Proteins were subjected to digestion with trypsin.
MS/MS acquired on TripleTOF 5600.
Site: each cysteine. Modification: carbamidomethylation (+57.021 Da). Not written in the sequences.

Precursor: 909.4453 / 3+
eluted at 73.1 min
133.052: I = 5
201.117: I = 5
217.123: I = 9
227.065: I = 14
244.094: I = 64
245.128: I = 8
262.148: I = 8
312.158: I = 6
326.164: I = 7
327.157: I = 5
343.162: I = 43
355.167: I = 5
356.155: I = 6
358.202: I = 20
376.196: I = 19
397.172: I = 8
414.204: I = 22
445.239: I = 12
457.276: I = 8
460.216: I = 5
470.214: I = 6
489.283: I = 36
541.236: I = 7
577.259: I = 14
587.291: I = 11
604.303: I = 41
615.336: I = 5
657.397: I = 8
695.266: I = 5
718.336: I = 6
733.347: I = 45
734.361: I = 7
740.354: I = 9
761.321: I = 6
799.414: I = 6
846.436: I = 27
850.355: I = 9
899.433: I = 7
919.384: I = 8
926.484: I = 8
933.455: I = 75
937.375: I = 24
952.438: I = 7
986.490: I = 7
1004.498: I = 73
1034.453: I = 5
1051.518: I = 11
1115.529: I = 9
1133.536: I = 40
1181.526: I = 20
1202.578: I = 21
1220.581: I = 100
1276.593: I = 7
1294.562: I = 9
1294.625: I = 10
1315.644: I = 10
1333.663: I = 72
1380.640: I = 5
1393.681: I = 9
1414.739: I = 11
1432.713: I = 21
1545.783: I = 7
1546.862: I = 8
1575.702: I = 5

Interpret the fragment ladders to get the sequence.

The precursor has m/z 909.4453 and charge 3+, which gives a neutral mass of 2725.314 Da.

The y ions, taken from the C-terminus, build up from water plus a proton (19.018):
y2 262.148: +243.130 = a gap (could be D + K, or R + S, in either order)
y3 376.196: +114.048 = N
y4 489.283: +113.087 = L/I
y5 604.303: +115.020 = D
y6 733.347: +129.044 = E
y7 846.436: +113.089 = L/I
y8 933.455: +87.019 = S
y9 1004.498: +71.043 = A
y10 1133.536: +129.038 = E
y11 1220.581: +87.045 = S
y12 1333.663: +113.082 = L/I
y13 1432.713: +99.050 = V
y14 1545.783: +113.070 = L/I
Between the last y ion and the whole peptide (MH+): 1180.54 = residues left unassigned

The b series is read from the N-terminus and starts from a proton (1.007):
b2 244.094: +243.087 = a gap (could be D + Q, or E + N, or G + W, in either order)
b3 343.162: +99.068 = V
b4 414.204: +71.042 = A
b5 577.259: +163.055 = Y
b(n) 850.355: +273.096 = a gap (could be C(+57.02) + L/I, or S + W, in either order)
b(n) 937.375: +87.020 = S

b 937.375 plus y 1545.783 differs from the neutral mass plus two protons by 244.17 = residues left unassigned

Sequence with mass gaps: [243.087]VAY[273.096]S[244.17]LVLSEASLEDLN[243.130]. L = Leu or Ile.

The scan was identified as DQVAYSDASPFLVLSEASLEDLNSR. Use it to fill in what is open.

- DQ: calculated 243.086, observed 243.087
- SDA: calculated 273.096, observed 273.096
- PF: calculated 244.121, observed 244.17
- SR: calculated 243.133, observed 243.130
The whole peptide comes to 2725.308 Da, against 2725.314 measured.

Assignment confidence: secure
Peaks accounted for: 227.07 (b_2-NH3); 244.09 (b_2); 245.13 (y_2-NH3); 262.15 (y_2); 343.16 (b_3); 376.20 (y_3); 397.17 (b_4-NH3); 414.20 (b_4); 489.28 (y_4); 577.26 (b_5); 604.30 (y_5); 657.40 (internal PFLVLS); 733.35 (y_6); 761.32 (b_7-H2O); 846.44 (y_7); 850.36 (b_8); 919.38 (b_9-H2O); 933.46 (y_8); 937.38 (b_9); 986.49 (y_9-H2O); 1004.50 (y_9); 1034.45 (b_10); 1115.53 (y_10-H2O); 1133.54 (y_10); 1181.53 (b_11); 1202.58 (y_11-H2O); 1220.58 (y_11); 1276.59 (b_12-H2O); 1315.64 (y_12-H2O); 1333.66 (y_12); 1393.68 (b_13); 1414.74 (y_13-H2O); 1432.71 (y_13); 1545.78 (y_14)